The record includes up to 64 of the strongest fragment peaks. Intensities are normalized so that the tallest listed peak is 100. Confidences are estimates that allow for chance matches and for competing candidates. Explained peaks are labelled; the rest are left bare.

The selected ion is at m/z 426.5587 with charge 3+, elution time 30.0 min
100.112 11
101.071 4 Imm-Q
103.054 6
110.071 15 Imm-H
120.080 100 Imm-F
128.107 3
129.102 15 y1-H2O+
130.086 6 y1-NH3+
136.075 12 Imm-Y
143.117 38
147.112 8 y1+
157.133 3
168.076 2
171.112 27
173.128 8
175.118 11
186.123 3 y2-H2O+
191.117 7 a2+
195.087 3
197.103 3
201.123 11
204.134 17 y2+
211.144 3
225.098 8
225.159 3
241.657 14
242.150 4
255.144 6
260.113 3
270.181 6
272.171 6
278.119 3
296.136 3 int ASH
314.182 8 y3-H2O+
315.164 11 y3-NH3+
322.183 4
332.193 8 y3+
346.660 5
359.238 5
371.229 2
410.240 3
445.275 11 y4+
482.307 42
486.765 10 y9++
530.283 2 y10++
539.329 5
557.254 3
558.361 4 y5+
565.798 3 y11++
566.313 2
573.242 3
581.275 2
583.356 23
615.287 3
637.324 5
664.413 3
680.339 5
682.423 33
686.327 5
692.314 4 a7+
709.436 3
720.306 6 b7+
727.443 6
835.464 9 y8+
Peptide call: FASHGGYLLQGK
Reliability: very strong, 99%
Mods: none
Chemical formula: C59H88N16O16
Monoisotopic mass: 1276.6564 Da
Precursor mass error: -1.7 ppm
Share of listed intensity explained: 44%
Neutral mass: 1276.654 Da

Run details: Protease for the digest: trypsin. The peptides were measured on Q Exactive HF-X.